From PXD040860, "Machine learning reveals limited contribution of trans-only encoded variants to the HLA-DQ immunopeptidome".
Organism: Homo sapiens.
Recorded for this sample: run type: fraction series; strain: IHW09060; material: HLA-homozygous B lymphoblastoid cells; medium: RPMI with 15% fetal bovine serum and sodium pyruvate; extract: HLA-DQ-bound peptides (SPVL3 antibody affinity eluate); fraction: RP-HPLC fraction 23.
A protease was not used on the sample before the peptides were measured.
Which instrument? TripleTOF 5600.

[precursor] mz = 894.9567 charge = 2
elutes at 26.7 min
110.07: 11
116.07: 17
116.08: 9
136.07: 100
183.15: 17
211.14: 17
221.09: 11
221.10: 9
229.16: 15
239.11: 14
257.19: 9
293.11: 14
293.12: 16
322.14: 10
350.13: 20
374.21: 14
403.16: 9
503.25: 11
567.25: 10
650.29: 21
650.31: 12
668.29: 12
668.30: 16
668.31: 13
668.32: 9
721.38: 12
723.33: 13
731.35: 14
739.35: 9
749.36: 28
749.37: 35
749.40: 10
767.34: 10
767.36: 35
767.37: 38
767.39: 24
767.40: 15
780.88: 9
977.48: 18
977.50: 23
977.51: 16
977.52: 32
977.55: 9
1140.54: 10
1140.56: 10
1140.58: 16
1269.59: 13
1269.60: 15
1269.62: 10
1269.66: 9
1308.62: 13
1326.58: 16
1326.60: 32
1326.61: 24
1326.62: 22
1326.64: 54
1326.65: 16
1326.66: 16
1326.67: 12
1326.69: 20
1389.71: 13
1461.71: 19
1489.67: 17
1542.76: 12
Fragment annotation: 116.07 = y1 | 229.16 = y2 | 567.25 = b6 | 668.30 = b7 | 767.37 = b8 | 977.50 = b10 | 1140.56 = b11 | 1269.60 = b12 | 1326.64 = b13 | 1489.67 = b14 | 780.88 = b15^2+ | 211.14 = y2-H2O | 650.29 = b7-H2O | 749.36 = b8-H2O | 1308.62 = b13-H2O | 1542.76 = b15-H2O | 1461.71 = a14 | 350.13 = int(YEG) | 374.21 = int(PIY) | 503.25 = int(PIYE) | 723.33 = int(PIYEGY) | 110.07 = immonium H | 136.07 = immonium Y
Hits:
- GDGVTHTVPIYEGYALP	99%
Modifications: none
Molecular formula: C82H121N19O26
Explained intensity: 44%
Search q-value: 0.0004
Residues whose order the peaks leave open: G1-H6, P9-I10